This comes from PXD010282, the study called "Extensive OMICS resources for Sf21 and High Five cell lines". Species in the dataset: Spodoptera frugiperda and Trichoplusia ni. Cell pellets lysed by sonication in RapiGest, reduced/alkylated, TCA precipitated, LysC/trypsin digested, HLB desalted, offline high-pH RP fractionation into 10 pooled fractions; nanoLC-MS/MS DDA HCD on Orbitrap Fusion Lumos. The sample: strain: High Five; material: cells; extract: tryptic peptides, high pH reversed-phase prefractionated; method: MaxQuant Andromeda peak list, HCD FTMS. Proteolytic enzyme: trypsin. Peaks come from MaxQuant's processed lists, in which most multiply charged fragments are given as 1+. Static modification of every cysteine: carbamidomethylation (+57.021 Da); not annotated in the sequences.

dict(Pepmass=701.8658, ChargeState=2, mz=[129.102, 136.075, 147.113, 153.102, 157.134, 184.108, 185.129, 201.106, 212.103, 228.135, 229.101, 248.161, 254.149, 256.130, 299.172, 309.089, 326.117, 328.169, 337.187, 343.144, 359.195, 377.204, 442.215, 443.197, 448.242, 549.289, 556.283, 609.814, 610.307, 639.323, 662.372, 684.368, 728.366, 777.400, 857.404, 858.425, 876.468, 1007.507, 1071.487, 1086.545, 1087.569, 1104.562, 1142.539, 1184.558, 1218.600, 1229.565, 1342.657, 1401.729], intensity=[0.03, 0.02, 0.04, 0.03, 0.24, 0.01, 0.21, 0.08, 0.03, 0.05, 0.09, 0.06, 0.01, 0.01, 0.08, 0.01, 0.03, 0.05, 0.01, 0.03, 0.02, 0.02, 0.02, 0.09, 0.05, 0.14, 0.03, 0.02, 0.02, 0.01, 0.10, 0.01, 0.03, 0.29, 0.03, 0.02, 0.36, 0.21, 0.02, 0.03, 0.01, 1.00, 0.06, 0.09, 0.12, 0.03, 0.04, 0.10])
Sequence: ALNPMVDITAETK
How sure: secure
Not ruled out: none in contention
Mods: none
Elemental formula: C60H103N15O21S
Precursor mass error: -0.2 ppm
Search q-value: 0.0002
Protein match: SUMO-activating enzyme subunit 1 (LOC113503216, A0A7E5WKQ0)
Residues: 99-111
Species: Trichoplusia ni
Stretches of unproven order: A1-L2
Peaks accounted for:
y1-H2O: 129.102
y1: 147.113
a2: 157.134
internal NP-CO: 184.108
b2: 185.129
internal PM-CO: 201.106
internal NP: 212.103
internal LN: 228.135
internal PM: 229.101
y2: 248.161
b3: 299.172
internal PMV: 328.169
internal NPM: 343.144
y3-H2O: 359.195
y3: 377.204
internal NPMV: 442.215
internal PMVD: 443.197
y4: 448.242
y5: 549.289
internal PMVDI: 556.283
y6: 662.372
y7: 777.400
y8: 876.468
y9: 1007.507
y10-H2O: 1086.545
y10: 1104.562
y11: 1218.600